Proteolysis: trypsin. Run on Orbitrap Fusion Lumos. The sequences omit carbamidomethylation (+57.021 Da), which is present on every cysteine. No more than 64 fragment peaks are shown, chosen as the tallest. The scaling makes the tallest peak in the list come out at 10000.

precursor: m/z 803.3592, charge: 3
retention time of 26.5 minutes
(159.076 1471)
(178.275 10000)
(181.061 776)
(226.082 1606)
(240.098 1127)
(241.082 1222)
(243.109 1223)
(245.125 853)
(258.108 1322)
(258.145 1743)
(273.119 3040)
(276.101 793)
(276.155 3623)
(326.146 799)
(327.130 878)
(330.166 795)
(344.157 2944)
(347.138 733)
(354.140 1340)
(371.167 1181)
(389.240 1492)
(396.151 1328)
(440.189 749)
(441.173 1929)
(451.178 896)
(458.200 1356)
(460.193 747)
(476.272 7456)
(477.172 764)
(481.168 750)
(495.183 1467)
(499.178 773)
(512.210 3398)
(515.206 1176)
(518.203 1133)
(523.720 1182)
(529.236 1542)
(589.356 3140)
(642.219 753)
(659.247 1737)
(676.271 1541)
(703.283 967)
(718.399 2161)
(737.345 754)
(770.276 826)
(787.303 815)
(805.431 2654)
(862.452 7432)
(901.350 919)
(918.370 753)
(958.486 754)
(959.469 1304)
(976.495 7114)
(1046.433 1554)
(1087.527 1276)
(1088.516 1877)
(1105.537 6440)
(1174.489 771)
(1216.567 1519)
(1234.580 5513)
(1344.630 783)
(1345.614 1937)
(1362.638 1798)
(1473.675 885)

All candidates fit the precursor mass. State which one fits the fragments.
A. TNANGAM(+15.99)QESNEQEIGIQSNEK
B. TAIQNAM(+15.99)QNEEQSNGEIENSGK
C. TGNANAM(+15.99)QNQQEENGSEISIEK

(C)

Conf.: confident, 99%
Fragment assignments: 159.076 = b2+ | 240.098 = int. QE-H2O | 243.109 = int. QN | 245.125 = a3+ | 258.108 = int. QE | 258.145 = y2-H2O+ | 273.119 = b3+ | 276.101 = int. M(+15.99)Q | 276.155 = y2+ | 326.146 = b4-H2O+ | 327.130 = b4-NH3+ | 330.166 = int. SEI | 344.157 = b4+ | 347.138 = int. AM(+15.99)Q | 371.167 = int. QNQ | 389.240 = y3+ | 440.189 = b5-H2O+ | 441.173 = b5-NH3+ | 458.200 = b5+ | 476.272 = y4+ | 512.210 = b6-NH3+ | 518.203 = int. M(+15.99)QNQ | 529.236 = b6+ | 589.356 = y5+ | 659.247 = b7-NH3+ | 676.271 = b7+ | 718.399 = y6+ | 737.345 = y13-NH3++ | 787.303 = b8-NH3+ | 805.431 = y7+ | 862.452 = y8+ | 901.350 = b9-NH3+ | 918.370 = b9+ | 958.486 = y9-H2O+ | 959.469 = y9-NH3+ | 976.495 = y9+ | 1046.433 = b10+ | 1087.527 = y10-H2O+ | 1088.516 = y10-NH3+ | 1105.537 = y10+ | 1174.489 = b11+ | 1216.567 = y11-H2O+ | 1234.580 = y11+ | 1344.630 = y12-H2O+ | 1345.614 = y12-NH3+ | 1362.638 = y12+ | 1473.675 = y13-NH3+